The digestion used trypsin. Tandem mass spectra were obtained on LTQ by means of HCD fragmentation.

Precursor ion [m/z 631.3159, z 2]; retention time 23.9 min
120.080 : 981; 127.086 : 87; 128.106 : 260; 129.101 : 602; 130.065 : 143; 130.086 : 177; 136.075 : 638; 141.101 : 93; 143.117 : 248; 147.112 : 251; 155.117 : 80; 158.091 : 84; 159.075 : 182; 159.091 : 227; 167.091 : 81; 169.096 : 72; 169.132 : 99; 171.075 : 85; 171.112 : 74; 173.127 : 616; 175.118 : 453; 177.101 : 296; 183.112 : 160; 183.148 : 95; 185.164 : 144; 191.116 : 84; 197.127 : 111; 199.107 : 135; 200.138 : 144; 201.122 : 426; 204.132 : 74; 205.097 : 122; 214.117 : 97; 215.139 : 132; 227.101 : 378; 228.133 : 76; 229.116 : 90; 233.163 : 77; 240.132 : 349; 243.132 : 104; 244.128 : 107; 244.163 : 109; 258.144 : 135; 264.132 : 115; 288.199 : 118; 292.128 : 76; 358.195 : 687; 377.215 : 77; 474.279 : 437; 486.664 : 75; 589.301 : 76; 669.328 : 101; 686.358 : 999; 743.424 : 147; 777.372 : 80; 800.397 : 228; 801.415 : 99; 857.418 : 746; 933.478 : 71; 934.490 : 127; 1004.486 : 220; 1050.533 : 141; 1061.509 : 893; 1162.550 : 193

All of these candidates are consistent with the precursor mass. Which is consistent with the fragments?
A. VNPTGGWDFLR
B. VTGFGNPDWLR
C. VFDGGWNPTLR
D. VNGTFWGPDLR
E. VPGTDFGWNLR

B
In terms of matched b and y ions, the counts are 4 for A, 12 for B, 3 for C, 4 for D and 4 for E.

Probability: 0.90
Peak annotations:
175.118 → y1
288.199 → y2
474.279 → y3
589.301 → y4
686.358 → y5
800.397 → y6
857.418 → y7
1004.486 → y8
1061.509 → y9
1162.550 → y10
201.122 → b2
258.144 → b3
158.091 → y1-NH3
669.328 → y5-NH3
183.112 → b2-H2O
240.132 → b3-H2O
173.127 → a2
159.075 → internal-TG
177.101 → internal-GF-CO
205.097 → internal-GF
120.080 → immonium F
159.091 → immonium W